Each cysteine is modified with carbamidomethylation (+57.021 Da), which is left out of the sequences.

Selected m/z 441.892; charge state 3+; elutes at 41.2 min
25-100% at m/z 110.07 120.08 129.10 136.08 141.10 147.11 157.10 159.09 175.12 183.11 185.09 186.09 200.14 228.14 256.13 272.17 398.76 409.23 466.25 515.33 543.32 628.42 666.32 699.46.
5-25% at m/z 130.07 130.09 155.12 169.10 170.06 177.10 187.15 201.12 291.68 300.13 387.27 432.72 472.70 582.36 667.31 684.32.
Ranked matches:
- NLGQNLW[+31.9898]GPHR (confidence 0.90)
Modified residues: dioxidation on W7
Formula: C57H86N20O17
Theoretical neutral mass: 1322.6480 Da
Intensity explained: 28%
Backbone bonds with an ion: 5 of 10
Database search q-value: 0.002
From protein: Protein RCC2 (RCC2, Q9P258)
Position in protein: 131-141
Organism: Homo sapiens
Peak labels: 175.12 [y1] | 409.23 [y3] | 466.25 [y4] | 684.32 [y5] | 228.14 [b2] | 200.14 [a2] | 300.13 [int. GQN] | 110.07 [imm H] | 159.09 [imm W]

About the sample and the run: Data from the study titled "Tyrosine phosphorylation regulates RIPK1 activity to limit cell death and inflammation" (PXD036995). Sample origin: Homo sapiens. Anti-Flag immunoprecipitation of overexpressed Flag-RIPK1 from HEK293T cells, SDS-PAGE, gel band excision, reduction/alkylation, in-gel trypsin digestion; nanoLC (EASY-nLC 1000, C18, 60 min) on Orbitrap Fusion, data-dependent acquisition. Sample details: strain: HEK293T; material: cells; genotype: overexpression of Flag-tagged human RIPK1; treatment: anti-Flag pull-down of Flag-RIPK1; extract: anti-Flag immunoprecipitate, in-gel tryptic digest. enzyme=trypsin. Peptides were fragmented with HCD and the spectra were recorded on Orbitrap Fusion.